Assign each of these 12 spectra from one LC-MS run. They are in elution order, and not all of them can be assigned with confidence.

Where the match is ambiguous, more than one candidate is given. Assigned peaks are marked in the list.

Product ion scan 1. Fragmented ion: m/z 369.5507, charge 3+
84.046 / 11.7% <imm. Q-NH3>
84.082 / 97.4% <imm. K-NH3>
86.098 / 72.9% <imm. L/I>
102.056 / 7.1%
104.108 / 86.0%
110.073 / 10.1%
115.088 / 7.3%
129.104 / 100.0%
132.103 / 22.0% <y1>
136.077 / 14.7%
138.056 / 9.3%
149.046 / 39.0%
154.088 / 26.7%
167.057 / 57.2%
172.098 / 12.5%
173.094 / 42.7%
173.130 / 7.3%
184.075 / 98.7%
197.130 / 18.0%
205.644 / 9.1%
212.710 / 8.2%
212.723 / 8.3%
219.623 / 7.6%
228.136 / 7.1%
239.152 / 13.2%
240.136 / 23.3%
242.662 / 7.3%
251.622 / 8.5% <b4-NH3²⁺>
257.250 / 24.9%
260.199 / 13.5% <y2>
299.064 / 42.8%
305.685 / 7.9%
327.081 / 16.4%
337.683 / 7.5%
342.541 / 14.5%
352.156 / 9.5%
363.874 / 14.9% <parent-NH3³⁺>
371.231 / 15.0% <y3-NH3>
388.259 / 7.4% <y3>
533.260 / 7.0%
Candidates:
- KM[+15.9949]KDTVQKL, strong
Formula: C47H87N13O15S; Error: +12.4 ppm; Backbone bonds with an ion: 3 of 8

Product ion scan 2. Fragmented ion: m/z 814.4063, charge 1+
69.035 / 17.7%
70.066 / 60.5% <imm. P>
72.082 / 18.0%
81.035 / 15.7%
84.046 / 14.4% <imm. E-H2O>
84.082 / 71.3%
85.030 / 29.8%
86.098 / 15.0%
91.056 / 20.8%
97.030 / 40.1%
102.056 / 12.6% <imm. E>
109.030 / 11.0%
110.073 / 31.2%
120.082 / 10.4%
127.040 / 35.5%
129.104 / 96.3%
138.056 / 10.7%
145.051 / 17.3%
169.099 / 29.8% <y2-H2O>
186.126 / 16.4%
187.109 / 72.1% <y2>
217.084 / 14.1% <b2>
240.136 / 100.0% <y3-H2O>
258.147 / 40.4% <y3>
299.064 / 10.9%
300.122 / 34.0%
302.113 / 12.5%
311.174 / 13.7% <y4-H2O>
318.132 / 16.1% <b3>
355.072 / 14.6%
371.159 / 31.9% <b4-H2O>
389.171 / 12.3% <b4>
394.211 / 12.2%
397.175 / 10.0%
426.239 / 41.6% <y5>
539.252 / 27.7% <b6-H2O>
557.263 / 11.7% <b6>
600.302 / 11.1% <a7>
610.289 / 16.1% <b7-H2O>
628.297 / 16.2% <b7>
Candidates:
- SETAPAAPA, very strong
Formula: C34H55N9O14; Error: +15.0 ppm; Backbone bonds with an ion: 5 of 8

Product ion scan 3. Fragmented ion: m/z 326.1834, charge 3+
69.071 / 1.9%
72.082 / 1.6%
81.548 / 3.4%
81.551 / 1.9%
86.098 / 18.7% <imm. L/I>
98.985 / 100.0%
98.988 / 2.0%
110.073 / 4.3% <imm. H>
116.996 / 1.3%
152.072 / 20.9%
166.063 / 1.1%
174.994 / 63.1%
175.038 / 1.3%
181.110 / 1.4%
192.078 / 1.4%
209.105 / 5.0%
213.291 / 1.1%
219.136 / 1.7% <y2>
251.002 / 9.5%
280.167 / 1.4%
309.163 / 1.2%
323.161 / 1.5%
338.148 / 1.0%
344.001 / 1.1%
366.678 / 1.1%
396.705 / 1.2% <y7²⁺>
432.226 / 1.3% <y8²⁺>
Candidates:
- IAHELGHSL, strong
Formula: C43H69N13O13; Error: +14.9 ppm; Backbone bonds with an ion: 3 of 8

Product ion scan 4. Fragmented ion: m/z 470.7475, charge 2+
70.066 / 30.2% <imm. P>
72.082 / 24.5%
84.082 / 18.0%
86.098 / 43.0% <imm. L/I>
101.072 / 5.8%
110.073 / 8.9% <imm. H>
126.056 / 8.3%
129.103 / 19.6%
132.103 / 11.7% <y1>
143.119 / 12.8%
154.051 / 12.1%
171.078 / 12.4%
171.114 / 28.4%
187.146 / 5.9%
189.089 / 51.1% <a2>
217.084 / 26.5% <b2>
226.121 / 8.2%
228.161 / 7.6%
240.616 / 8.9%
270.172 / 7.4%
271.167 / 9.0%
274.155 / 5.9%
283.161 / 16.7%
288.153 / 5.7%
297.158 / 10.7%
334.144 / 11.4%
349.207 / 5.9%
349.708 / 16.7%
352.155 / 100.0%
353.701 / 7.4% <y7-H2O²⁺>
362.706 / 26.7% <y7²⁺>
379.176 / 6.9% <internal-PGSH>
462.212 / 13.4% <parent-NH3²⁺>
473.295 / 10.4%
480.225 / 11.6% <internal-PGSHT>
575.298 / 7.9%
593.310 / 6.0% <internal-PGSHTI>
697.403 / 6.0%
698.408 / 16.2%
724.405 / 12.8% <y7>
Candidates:
- SEPGSHTIL, strong
Formula: C40H65N11O15; Error: +15.2 ppm; Backbone bonds with an ion: 2 of 8

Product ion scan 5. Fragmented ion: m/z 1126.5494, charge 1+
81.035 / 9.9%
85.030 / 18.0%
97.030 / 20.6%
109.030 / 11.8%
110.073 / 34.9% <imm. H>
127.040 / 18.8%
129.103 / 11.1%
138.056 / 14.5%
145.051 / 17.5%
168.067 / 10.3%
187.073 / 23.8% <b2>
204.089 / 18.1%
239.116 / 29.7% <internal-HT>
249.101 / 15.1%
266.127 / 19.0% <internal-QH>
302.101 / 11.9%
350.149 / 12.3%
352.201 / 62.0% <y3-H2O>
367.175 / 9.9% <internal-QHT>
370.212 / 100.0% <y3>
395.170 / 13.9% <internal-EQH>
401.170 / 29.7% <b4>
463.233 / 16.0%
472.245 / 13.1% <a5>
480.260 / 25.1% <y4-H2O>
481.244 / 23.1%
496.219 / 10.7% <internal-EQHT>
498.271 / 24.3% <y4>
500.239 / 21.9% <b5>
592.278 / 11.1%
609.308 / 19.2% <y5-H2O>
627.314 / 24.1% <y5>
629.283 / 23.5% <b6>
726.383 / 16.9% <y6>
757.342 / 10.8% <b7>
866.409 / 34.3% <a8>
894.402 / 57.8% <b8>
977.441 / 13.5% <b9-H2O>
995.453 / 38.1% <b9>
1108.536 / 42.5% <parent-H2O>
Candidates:
- GEVDVEQHTL, very strong
Formula: C47H75N13O19; Error: +10.6 ppm; Backbone bonds with an ion: 7 of 9

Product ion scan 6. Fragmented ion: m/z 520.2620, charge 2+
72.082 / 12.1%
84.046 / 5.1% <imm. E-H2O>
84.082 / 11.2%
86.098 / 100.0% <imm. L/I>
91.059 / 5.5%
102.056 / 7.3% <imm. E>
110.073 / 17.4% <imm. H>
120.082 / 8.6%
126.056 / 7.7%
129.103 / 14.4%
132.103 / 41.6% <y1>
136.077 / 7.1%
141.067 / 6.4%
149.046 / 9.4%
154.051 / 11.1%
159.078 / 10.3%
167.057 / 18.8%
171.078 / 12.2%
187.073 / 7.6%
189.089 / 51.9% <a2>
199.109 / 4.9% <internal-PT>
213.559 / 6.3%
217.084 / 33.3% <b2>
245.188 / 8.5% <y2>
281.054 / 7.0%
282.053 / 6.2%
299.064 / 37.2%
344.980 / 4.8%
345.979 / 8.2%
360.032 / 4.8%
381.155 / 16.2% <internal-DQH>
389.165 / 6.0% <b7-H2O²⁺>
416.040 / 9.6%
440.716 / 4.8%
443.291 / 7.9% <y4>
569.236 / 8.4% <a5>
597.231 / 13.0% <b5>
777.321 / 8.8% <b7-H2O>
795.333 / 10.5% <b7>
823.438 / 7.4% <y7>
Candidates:
- SEDQHPTIL, very strong
Formula: C44H70N12O17; Error: +10.8 ppm; Backbone bonds with an ion: 4 of 8

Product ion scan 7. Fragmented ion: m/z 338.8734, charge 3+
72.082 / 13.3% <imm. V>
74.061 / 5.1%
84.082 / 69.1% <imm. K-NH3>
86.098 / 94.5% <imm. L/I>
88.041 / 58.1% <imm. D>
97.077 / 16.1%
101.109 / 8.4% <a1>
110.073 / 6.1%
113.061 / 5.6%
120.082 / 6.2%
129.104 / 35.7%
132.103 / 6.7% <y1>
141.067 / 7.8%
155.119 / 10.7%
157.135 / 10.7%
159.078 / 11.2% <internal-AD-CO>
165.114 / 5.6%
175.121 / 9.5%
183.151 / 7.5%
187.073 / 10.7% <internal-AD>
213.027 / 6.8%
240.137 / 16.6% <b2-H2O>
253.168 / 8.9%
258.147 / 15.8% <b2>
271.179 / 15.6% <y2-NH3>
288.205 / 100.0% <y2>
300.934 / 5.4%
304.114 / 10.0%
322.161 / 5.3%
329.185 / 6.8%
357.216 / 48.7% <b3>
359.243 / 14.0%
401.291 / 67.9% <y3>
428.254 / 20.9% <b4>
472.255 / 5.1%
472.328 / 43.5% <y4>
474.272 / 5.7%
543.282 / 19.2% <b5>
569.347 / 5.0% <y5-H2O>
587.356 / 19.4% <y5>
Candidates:
- KEVADAIRL, very strong
Formula: C44H79N13O14; Error: +11.2 ppm; Backbone bonds with an ion: 7 of 8

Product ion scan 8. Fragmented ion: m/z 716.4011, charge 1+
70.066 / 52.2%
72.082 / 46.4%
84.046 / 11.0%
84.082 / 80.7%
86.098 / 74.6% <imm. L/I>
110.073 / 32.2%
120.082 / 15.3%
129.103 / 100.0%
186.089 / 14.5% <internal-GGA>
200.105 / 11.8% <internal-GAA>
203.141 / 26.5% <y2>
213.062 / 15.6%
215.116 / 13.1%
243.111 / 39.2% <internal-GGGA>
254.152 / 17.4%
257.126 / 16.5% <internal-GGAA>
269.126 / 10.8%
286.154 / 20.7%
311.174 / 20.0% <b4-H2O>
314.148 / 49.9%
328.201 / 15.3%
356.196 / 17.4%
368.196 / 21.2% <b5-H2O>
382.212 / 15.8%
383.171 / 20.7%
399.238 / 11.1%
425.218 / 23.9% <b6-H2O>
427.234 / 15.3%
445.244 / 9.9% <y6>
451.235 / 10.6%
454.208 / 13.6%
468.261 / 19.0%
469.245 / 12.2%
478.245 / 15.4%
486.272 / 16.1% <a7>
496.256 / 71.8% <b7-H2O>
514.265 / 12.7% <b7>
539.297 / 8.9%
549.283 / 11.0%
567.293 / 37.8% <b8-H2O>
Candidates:
- GTLGGGAAL, moderate
- GTLGGQAL, very weak
The evidence is split between these peptides.

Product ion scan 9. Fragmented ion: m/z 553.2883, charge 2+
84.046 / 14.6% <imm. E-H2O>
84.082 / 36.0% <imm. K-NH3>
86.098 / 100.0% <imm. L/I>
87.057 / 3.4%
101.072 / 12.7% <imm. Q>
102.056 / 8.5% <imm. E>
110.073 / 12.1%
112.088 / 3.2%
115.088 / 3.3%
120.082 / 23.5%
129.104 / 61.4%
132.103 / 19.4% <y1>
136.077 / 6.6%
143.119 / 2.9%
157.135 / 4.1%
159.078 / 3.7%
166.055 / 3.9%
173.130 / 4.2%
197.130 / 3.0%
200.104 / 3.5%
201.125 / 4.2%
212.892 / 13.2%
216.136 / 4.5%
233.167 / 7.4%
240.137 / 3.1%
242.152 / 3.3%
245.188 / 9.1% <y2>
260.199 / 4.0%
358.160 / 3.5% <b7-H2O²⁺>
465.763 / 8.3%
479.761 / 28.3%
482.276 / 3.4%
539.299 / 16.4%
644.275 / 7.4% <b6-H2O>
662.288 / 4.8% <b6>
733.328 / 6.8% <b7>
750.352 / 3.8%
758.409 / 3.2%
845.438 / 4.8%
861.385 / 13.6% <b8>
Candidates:
- KMDEASAQLL, strong
Formula: C46H80N12O17S; Error: +12.2 ppm; Backbone bonds with an ion: 4 of 9

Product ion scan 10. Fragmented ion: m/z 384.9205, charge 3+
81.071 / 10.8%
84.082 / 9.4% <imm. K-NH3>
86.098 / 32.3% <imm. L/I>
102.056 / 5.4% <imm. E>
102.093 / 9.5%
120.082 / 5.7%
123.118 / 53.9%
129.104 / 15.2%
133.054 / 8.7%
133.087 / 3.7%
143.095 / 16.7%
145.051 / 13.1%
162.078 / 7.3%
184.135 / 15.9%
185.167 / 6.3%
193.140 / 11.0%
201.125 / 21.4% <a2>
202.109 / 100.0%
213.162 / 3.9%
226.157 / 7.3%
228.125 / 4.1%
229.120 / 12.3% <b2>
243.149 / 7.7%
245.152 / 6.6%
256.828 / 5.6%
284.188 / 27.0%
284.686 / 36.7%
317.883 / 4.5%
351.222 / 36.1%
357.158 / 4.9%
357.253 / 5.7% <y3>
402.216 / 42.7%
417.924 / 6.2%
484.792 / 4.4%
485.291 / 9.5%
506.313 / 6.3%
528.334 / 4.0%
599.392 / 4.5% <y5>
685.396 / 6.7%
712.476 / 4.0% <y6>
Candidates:
- VEVLIKNPKL, strong
Formula: C54H97N13O14; Error: +10.3 ppm; Backbone bonds with an ion: 4 of 9

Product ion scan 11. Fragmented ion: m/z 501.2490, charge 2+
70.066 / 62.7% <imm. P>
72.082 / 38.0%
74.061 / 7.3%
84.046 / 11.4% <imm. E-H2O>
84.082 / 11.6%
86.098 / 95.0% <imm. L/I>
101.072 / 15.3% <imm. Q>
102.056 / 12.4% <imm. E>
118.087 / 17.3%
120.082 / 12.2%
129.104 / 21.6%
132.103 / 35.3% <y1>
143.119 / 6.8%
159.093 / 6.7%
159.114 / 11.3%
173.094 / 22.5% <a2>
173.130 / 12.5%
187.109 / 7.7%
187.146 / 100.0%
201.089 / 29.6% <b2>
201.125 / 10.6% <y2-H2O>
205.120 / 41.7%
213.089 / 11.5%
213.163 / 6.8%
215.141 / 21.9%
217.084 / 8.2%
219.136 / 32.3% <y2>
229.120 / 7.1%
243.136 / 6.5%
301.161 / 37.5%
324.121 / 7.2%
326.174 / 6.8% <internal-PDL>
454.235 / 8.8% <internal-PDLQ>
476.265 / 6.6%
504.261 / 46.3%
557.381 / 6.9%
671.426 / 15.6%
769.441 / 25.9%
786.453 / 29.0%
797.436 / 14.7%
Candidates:
- AEEPDLQSL, strong
Formula: C42H68N10O18; Error: +12.1 ppm; Backbone bonds with an ion: 3 of 8

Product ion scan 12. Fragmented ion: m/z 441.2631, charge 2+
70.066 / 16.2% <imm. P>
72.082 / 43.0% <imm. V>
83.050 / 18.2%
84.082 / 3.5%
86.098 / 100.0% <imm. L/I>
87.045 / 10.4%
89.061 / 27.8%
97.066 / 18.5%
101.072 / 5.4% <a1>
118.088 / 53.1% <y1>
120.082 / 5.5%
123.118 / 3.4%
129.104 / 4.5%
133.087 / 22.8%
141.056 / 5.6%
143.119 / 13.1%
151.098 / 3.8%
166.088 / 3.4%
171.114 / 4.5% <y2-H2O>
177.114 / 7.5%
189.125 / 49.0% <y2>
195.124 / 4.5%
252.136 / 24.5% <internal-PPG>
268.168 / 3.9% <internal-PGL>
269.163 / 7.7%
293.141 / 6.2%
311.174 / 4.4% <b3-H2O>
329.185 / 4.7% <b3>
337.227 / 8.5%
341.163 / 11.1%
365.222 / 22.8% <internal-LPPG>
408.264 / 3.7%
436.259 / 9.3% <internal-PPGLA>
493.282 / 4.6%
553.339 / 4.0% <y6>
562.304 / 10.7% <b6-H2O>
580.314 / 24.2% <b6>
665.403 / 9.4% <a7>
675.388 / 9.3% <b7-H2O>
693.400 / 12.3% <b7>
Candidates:
- QSLPPGLAV, very strong
Formula: C40H68N10O12; Error: +11.1 ppm; Backbone bonds with an ion: 4 of 8

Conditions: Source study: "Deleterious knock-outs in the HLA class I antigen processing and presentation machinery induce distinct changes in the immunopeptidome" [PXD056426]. Sample from Homo sapiens. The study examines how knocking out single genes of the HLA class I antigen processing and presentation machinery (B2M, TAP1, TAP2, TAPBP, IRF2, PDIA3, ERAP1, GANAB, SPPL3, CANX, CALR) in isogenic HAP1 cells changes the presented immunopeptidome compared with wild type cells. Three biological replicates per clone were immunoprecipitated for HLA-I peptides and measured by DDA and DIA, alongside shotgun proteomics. HLA-I complexes immunoprecipitated with cross-linked W6/32 antibody from 10^8 cells, C18 desalting, iRT spike-in; Easy-nLC 1200 with 450 mm C18 column, 120 min gradient, Q Exactive HF-X, DDA Top20 and DIA. Recorded for this sample: strain: HAP1; material: cultured cells; extract: HLA class I immunopeptides (W6/32 immunoprecipitation). The peptides went into the measurement without being digested by a protease. Fragmentation was done with HCD.